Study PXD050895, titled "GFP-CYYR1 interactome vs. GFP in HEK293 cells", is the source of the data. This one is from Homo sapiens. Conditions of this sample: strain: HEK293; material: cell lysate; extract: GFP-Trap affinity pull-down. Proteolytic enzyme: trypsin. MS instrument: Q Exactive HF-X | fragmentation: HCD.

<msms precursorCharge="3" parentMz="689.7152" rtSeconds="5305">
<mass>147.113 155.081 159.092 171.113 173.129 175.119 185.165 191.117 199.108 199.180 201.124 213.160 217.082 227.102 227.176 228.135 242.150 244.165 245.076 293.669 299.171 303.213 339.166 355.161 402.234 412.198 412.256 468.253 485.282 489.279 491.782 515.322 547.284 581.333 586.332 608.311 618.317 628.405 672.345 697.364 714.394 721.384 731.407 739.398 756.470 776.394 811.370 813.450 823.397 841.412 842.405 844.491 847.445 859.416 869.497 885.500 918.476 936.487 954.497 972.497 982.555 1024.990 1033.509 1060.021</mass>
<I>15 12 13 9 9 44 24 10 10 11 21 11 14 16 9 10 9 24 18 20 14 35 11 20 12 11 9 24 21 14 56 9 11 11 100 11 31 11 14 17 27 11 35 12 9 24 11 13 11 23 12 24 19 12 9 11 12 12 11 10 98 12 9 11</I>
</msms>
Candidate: LGLQDGSTSLLPEQLLSAPK, probability 0.98
Chemical formula: C91H155N23O31
Share of listed intensity explained: 30%
Bonds covered: 11 of 19
From protein: RAB6-interacting golgin (GORAB, Q5T7V8)
Organism: Homo sapiens
Assignments: y9 (982.555) | y9++ (491.782) | y2 (244.165) | b9-H2O (841.412) | int. PEQ (355.161) | y1 (147.113) | int. GLQ (299.171) | y4 (402.234) | b9 (859.416) | y8 (885.500) | y6 (628.405) | b10-H2O (954.497) | int. PEQLL (581.333) | b10 (972.497) | b2 (171.113) | y5 (515.322) | b4 (412.256)